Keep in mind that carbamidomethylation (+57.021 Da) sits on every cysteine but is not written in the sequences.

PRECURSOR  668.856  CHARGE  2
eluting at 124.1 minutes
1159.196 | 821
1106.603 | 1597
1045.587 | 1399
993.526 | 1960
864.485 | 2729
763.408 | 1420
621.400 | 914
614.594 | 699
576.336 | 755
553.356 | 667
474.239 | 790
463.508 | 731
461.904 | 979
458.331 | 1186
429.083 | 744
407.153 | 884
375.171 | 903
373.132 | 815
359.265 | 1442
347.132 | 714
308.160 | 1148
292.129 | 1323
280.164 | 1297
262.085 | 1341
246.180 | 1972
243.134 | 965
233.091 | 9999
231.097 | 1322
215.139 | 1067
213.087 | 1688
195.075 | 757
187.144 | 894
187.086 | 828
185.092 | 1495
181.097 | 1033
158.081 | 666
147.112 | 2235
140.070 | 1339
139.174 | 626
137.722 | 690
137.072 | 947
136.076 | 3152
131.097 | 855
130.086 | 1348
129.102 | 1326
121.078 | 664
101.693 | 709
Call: ETLEDQYVIVK - 99%
Modifications: none | Calculated monoisotopic mass: 1335.6922 Da | Intensity explained: 38% | Cleavages seen: 8 of 10 | Protein's organism: Physcomitrium patens | Neutral mass: 1335.697 Da | Stretches of unproven order: E1-T2, D5-Q6
Identified fragments:
1159.196 | 821 "?"
1106.603 | 1597 "y9"
1045.587 | 1399 "?"
993.526 | 1960 "y8"
864.485 | 2729 "y7"
763.408 | 1420 "?"
621.400 | 914 "y5"
614.594 | 699 "?"
576.336 | 755 "?"
553.356 | 667 "?"
474.239 | 790 "?"
463.508 | 731 "?"
461.904 | 979 "?"
458.331 | 1186 "y4"
429.083 | 744 "?"
407.153 | 884 "internal DQY"
375.171 | 903 "?"
373.132 | 815 "internal EDQ"
359.265 | 1442 "y3"
347.132 | 714 "?"
308.160 | 1148 "?"
292.129 | 1323 "?"
280.164 | 1297 "?"
262.085 | 1341 "?"
246.180 | 1972 "y2"
243.134 | 965 "?"
233.091 | 9999 "?"
231.097 | 1322 "b2"
215.139 | 1067 "?"
213.087 | 1688 "b2-H2O"
195.075 | 757 "?"
187.144 | 894 "?"
187.086 | 828 "?"
185.092 | 1495 "?"
181.097 | 1033 "?"
158.081 | 666 "?"
147.112 | 2235 "y1"
140.070 | 1339 "?"
139.174 | 626 "?"
137.722 | 690 "?"
137.072 | 947 "?"
136.076 | 3152 "Y immonium"
131.097 | 855 "?"
130.086 | 1348 "y1-NH3"
129.102 | 1326 "y1-H2O"
121.078 | 664 "?"
101.693 | 709 "?"

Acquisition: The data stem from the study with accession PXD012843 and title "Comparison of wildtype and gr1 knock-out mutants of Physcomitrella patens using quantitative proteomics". Biological source: Physcomitrium patens. The sample: material: protonema; treatment: low light; mixed genotypes: wild type background (plastid roGFP2 sensor line) and gr1 knockout. Proteins were subjected to digestion with trypsin. Peptides were fragmented with HCD and the spectra were recorded on Q Exactive.